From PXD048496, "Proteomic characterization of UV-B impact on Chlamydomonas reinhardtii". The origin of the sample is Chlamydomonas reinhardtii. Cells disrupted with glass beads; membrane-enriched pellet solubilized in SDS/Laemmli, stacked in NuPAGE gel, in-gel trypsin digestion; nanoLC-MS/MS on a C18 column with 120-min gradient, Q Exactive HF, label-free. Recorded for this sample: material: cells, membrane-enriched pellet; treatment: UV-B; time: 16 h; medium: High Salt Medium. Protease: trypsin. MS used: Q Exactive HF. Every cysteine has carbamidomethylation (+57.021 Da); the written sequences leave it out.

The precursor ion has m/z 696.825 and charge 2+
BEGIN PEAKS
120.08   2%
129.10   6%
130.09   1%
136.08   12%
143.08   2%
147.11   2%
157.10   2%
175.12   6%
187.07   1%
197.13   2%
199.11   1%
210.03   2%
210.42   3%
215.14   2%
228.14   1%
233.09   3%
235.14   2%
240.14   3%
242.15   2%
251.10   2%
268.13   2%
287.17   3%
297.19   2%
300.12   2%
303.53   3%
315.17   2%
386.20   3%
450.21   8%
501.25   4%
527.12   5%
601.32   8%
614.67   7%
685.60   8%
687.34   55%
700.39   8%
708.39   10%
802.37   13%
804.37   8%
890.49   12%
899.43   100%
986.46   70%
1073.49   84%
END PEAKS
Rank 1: GVYSSPDSVYYR (prob. 0.99)
Mods: none | Molecular formula: C63H89N15O21 | Calculated mass: 1391.6357 Da | Share of listed intensity explained: 78% | From protein: Peptidase M16C associated domain-containing protein (CHLRE_01g020918v5, A0A2K3E651) | Taxon: Chlamydomonas reinhardtii | Order not shown by the fragments: G1-V2, S8-V9
Annotated peaks:
129.10  a2
136.08  Y immonium
157.10  b2
175.12  y1
233.09  internal YS-H2O
251.10  internal YS
300.12  internal SPD
450.21  y7++
501.25  y3
687.34  y5
802.37  y6
899.43  y7
986.46  y8
1073.49  y9